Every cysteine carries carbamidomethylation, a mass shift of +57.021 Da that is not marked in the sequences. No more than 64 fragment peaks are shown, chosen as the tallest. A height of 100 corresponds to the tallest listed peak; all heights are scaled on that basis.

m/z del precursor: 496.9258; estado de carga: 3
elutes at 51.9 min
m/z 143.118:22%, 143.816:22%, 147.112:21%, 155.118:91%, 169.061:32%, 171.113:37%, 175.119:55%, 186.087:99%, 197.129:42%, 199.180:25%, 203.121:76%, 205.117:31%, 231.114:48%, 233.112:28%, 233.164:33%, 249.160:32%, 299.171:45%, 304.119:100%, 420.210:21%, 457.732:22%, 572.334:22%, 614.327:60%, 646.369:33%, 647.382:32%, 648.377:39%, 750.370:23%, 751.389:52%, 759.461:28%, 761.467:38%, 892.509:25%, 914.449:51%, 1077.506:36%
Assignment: IGQLYYHYYLR
P(correct): 99%
Close rivals: none found
Calculated monoisotopic mass: 1487.7561 Da
Error: -0.4 ppm
Intensity explained: 29%
Bonds covered: 7 of 10
From protein: Suppressor of cancer cell invasion (SCAI, A0A3Q1M5I0)
Position in protein: 185-195
Precursor neutral mass: 1487.756 Da
Order taken from the database: I1-G2, Y8-L10
Peak annotations:
  614.327 y4
  175.119 y1
  751.389 y5
  914.449 y6
  299.171 b3
  171.113 b2
  1077.506 y7
  143.118 a2
  457.732 y6++

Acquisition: The biological material was derived from Bos taurus. Sample details: material: anterior pituitary; time: 21 weeks of age. The digesting enzyme was trypsin. Acquired on Q Exactive HF with HCD.